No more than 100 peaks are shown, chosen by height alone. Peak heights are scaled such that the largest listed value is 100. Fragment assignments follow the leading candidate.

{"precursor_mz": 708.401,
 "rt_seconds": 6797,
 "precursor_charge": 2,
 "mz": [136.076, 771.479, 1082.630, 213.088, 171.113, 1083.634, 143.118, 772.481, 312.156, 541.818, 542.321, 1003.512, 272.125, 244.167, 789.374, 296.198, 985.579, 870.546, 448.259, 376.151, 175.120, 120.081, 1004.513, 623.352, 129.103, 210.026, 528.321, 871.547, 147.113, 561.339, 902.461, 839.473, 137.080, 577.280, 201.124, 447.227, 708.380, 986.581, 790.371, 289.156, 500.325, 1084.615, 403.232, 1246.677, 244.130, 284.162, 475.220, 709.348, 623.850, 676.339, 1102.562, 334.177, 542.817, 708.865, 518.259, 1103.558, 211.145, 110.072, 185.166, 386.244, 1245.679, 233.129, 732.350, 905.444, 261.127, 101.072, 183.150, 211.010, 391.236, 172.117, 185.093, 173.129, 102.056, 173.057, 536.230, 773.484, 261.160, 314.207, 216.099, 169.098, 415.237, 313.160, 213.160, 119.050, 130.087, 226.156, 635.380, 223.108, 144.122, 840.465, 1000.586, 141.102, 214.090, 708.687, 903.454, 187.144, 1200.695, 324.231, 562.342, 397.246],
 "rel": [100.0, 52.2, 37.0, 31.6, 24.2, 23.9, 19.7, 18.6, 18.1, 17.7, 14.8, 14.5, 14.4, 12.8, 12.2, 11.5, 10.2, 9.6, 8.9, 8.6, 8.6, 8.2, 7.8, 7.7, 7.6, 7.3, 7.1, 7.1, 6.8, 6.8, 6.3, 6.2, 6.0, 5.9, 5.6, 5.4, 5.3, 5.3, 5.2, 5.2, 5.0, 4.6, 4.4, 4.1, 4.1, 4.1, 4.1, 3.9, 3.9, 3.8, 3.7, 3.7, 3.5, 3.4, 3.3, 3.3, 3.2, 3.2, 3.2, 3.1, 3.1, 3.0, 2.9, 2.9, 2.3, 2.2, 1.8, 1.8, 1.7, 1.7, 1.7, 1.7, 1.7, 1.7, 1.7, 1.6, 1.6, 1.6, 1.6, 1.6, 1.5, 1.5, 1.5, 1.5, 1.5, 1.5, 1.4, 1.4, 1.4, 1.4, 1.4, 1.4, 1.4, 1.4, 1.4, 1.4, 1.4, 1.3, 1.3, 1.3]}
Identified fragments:
imm(F) 120.081
y1-H2O 129.103
y1-NH3 130.087
imm(Y) 136.076
imm(Y) iso1 137.080
a2 143.118
a2 iso1 144.122
y1 147.113
b2 171.113
b2 iso1 172.117
int PI-CO 183.150
int PD-CO 185.093
int PI 211.145
int PD 213.088
int PD iso1 214.090
y2-H2O 226.156
int YP-CO 233.129
y2 244.167
int YP 261.127
int PDV 312.156
int PDV iso1 313.160
int PII 324.231
b3 334.177
int YPD 376.151
y7++ 386.244
y3 391.236
int IGFP 415.237
y4 448.259
int VYPD 475.220
int PIIGF 528.321
y10++ 541.818
y10++ iso1 542.321
y5 561.339
y5 iso1 562.342
y11++ 623.352
y11++ iso1 623.850
int PDVPII 635.380
y7 771.479
y7 iso1 772.481
y7 iso2 773.484
y8 870.546
y8 iso1 871.547
y9 985.579
y9 iso1 986.581
y10 1082.630
y10 iso1 1083.634
Plausible peptides:
  AVYPDVPIIGFPK, probability 0.99
Chemical formula: C70H106N14O17
Calculated mass: 1414.7860 Da
Intensity explained: 70%
Residues the ladder does not order: A1-V2, P7-I8

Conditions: Digestion: trypsin. Source instrument: Q Exactive.